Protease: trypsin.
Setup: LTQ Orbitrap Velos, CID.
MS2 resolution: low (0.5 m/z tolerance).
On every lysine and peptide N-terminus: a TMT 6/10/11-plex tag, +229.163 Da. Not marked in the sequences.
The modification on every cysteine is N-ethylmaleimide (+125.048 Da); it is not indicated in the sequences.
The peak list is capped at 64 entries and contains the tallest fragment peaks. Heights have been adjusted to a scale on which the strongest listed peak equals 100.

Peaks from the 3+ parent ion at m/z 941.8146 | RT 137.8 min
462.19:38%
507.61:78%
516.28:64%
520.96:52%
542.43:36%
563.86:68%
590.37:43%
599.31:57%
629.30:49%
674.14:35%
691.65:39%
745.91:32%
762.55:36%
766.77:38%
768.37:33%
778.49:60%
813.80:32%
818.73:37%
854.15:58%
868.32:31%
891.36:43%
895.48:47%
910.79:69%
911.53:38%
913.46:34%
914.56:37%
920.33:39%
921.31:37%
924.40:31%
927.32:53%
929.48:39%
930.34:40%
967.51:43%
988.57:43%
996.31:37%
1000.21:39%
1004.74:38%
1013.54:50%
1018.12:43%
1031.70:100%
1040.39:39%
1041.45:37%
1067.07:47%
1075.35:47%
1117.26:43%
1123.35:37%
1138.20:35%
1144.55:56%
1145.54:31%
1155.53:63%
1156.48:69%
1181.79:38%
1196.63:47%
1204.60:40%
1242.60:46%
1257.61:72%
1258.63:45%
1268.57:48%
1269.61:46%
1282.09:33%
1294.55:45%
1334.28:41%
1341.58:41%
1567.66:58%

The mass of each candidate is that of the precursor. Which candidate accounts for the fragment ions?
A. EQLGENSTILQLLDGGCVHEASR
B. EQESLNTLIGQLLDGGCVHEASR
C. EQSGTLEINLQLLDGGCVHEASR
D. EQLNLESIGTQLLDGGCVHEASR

Which one? B, EQESLNTLIGQLLDGGCVHEASR.

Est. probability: 99%
Identified fragments:
| m/z | ion |
|---|---|
| 462.19 | y(4) |
| 599.31 | y(5) |
| 1040.39 | y(9) |
| 1155.53 | y(10) |
| 1268.57 | y(11) |
| 691.65 | y(12)++ |
| 1004.74 | y(18)++ |
| 1144.55 | b(8) |
| 1257.61 | b(9) |
| 778.49 | b(12)++ |
| 1181.79 | b(19)++ |
| 1013.54 | b(7)-H2O |
| 1145.54 | b(8) isotope |
| 1258.63 | b(9) isotope |
| 1269.61 | y(11) isotope |